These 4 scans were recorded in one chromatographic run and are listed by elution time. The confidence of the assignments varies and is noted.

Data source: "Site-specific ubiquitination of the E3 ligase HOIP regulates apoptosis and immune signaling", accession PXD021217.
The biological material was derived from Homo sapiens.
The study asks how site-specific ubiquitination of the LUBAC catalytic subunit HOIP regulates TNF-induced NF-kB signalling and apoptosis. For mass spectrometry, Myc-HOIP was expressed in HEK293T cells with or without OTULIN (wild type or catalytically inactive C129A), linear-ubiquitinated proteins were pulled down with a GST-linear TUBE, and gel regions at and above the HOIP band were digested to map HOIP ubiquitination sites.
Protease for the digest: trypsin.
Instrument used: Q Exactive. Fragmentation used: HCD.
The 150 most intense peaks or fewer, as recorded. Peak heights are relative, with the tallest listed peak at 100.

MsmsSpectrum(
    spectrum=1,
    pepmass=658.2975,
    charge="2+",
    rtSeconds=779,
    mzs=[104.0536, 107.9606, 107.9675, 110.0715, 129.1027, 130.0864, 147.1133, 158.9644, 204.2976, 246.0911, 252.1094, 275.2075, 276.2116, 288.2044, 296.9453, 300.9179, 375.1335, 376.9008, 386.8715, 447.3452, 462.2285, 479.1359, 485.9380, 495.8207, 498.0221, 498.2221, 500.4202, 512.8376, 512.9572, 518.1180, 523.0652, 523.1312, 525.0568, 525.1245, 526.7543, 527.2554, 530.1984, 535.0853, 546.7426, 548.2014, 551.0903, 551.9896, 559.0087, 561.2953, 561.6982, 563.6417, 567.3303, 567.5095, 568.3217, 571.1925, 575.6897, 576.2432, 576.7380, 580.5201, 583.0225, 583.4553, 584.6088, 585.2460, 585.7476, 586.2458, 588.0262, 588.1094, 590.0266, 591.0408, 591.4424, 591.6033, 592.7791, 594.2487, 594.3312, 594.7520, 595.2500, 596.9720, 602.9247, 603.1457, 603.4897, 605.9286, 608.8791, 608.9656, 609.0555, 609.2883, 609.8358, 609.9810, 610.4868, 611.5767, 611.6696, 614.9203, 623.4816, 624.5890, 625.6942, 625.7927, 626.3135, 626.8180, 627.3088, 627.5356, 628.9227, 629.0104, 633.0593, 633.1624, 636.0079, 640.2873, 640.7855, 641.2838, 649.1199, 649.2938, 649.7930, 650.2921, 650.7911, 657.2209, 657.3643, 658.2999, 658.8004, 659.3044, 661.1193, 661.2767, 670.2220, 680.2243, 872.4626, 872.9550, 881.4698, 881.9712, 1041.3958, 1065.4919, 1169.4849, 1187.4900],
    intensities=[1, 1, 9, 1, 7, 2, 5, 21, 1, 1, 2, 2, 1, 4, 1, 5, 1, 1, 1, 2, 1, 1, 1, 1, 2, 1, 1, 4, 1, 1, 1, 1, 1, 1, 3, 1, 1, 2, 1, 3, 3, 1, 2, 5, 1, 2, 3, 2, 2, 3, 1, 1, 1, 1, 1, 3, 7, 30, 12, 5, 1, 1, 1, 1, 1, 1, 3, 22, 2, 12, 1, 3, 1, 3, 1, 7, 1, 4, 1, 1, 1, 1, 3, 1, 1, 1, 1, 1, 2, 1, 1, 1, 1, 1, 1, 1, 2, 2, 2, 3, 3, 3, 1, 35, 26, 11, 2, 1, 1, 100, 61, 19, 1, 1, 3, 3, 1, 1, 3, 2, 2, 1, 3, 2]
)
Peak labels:
104.0536 imm(M)
129.1027 y1-H2O
130.0864 y1-NH3
147.1133 y1
246.0911 b2
275.2075 y2
276.2116 y2 isotope
375.1335 b3
462.2285 y7-H2O 2+
526.7543 y8-H2O 2+
527.2554 y8-H2O 2+ isotope
576.2432 b9-H2O 2+
576.7380 b9-NH3 2+
585.2460 b9 2+
585.7476 b9 2+ isotope
586.2458 b9 2+ 2nd isotope
592.7791 y9 2+
649.2938 precursor-H2O 2+
649.7930 precursor-H2O 2+ isotope
650.2921 precursor-H2O 2+ 2nd isotope
650.7911 precursor-H2O 2+ 3rd isotope
658.2999 precursor 2+
658.8004 precursor 2+ isotope
659.3044 precursor 2+ 2nd isotope
670.2220 b5
1041.3958 b8
1169.4849 b9
ID: MNEEKEELKK and a calcium ion in place of two protons (+37.947 Da), position not fixed by the fragments 0.90

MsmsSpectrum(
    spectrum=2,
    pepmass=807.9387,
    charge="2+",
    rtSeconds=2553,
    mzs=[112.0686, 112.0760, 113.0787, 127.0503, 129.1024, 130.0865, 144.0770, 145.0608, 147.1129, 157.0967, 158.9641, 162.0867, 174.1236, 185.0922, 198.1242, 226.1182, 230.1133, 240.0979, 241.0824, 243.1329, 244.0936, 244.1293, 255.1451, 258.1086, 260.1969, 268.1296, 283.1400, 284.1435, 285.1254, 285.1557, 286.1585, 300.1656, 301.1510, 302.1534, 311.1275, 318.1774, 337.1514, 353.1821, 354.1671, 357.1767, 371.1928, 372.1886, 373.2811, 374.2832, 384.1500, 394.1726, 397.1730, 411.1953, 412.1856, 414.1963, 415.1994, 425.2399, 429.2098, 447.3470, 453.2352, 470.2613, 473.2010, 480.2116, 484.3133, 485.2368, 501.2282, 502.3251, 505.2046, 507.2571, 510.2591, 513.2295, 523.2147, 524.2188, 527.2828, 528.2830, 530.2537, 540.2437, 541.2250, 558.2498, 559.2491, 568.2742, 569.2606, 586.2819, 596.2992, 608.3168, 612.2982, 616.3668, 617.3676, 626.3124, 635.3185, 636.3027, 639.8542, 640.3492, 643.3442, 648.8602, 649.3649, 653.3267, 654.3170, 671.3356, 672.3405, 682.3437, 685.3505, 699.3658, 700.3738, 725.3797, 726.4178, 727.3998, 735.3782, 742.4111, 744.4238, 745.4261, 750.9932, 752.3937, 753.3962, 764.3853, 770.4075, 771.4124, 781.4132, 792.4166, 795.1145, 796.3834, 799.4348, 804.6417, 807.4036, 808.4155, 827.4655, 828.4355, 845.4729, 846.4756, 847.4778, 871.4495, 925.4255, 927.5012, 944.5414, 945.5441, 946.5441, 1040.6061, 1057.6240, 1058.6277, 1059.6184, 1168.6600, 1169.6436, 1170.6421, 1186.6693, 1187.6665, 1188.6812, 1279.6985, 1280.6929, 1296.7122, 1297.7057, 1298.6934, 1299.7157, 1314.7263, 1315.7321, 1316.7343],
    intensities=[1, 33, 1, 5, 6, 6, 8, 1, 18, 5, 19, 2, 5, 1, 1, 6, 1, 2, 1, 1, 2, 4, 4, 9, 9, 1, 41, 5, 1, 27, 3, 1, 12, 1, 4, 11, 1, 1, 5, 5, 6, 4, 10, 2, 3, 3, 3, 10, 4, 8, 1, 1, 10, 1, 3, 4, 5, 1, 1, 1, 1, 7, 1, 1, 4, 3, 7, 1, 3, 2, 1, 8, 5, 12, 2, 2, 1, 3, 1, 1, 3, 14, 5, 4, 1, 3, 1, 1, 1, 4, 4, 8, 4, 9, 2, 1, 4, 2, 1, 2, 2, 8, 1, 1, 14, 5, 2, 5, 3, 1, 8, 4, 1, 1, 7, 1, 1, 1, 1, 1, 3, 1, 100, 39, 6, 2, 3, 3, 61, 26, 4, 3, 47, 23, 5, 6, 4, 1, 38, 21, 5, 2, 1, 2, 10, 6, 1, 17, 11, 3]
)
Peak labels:
129.1024 y1-H2O
130.0865 y1-NH3
147.1129 y1
260.1969 y2
357.1767 internal LEN
372.1886 b3
485.2368 internal LENQ
726.4178 y6-H2O
727.3998 y6-NH3
735.3782 y12-NH3 2+
742.4111 a6
744.4238 y6
745.4261 y6 isotope
752.3937 b6-H2O
753.3962 b6-H2O isotope
770.4075 b6
771.4124 b6 isotope
799.4348 precursor-NH3 2+
827.4655 y7-H2O
845.4729 y7
846.4756 y7 isotope
847.4778 y7 2nd isotope
871.4495 b7
ID: KENK[Formyl]ELTLENQIK 0.35 or none of these 0.65

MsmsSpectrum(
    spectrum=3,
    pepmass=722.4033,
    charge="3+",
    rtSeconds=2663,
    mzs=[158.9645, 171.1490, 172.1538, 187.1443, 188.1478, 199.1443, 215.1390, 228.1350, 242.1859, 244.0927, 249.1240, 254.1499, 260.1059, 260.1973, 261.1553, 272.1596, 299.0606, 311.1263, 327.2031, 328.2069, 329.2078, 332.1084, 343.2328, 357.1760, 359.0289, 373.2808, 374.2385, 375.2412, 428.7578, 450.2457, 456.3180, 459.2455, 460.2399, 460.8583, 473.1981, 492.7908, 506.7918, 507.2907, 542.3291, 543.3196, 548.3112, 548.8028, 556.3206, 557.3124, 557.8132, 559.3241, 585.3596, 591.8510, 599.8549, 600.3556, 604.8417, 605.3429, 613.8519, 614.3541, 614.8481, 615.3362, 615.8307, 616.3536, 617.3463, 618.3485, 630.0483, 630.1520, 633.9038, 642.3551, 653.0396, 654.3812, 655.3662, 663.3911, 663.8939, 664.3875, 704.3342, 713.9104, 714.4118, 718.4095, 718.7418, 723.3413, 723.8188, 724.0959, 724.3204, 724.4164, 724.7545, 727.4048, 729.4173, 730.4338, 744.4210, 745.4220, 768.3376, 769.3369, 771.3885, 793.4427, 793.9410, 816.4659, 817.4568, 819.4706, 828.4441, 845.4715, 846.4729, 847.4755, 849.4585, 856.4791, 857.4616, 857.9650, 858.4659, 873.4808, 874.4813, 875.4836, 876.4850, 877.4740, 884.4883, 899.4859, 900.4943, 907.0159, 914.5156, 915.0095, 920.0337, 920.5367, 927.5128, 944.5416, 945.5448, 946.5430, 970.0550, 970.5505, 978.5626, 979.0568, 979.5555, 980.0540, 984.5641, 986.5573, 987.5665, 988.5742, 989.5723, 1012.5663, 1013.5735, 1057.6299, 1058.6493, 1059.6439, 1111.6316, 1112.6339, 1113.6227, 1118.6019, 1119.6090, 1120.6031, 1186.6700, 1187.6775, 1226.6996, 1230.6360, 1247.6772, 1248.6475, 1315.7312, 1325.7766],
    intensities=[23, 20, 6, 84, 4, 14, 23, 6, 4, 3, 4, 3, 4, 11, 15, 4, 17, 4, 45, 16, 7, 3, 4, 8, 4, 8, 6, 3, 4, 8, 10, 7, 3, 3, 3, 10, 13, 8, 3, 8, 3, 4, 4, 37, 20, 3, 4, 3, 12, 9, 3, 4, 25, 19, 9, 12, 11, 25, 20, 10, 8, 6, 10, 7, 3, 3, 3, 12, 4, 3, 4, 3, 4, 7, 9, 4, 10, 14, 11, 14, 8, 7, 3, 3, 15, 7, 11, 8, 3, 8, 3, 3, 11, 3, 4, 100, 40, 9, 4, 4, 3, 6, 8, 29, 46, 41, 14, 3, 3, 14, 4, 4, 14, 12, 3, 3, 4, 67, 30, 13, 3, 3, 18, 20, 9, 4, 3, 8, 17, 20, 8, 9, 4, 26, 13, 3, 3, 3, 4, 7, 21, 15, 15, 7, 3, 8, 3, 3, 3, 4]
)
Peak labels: none made
ID: none found

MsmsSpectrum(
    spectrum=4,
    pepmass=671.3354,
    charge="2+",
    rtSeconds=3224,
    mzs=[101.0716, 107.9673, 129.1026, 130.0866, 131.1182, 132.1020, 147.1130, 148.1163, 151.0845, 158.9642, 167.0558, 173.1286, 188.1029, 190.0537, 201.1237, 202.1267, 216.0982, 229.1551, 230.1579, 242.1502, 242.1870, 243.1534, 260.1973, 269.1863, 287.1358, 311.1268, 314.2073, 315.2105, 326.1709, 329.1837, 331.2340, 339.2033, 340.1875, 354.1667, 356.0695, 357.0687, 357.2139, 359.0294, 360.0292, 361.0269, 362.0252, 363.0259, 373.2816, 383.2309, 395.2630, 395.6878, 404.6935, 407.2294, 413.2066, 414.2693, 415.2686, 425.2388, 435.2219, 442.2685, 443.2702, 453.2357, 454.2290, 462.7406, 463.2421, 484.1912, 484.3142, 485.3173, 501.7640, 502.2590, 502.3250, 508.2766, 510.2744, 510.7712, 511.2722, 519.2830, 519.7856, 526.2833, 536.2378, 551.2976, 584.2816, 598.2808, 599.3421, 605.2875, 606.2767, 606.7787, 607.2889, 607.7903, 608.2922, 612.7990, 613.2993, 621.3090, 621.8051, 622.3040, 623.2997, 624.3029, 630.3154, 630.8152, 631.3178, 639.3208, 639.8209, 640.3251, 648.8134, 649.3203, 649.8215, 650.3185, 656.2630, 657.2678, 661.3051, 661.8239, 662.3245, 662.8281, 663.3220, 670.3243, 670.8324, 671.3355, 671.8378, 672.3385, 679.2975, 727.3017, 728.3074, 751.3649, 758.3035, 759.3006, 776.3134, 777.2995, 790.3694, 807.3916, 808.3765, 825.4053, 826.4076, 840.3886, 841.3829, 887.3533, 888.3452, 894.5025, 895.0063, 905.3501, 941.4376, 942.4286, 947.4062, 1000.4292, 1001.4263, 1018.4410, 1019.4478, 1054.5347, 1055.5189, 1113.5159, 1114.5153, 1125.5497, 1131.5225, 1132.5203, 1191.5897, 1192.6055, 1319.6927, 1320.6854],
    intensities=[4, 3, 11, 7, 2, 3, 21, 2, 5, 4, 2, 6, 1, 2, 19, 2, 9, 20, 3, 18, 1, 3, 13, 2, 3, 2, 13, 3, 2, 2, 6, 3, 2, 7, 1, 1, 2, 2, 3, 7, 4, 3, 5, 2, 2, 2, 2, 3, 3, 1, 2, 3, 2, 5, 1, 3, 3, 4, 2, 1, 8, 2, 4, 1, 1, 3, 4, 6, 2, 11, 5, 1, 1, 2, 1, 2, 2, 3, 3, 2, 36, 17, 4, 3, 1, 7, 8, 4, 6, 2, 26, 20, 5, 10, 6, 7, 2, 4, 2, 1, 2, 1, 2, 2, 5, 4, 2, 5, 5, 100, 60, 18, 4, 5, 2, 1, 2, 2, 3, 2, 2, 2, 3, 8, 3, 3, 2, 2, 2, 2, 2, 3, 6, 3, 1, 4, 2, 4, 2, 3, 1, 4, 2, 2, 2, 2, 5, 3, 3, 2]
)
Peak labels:
101.0716 imm(Q)
188.1029 a2
216.0982 b2
287.1358 b3
605.2875 y11-NH3 2+
656.2630 y5
657.2678 y5 isotope
661.8239 precursor-H2O 2+
662.3245 precursor-H2O 2+ isotope
662.8281 precursor-H2O 2+ 2nd isotope
670.8324 precursor 2+
671.3355 precursor 2+ isotope
671.8378 precursor 2+ 2nd isotope
672.3385 precursor 2+ 3rd isotope
727.3017 y6
728.3074 y6 isotope
840.3886 y7
941.4376 y8
1125.5497 y10
ID: NTALTLAC[+45.9877]FQGR at M+1 0.40 or none of these 0.60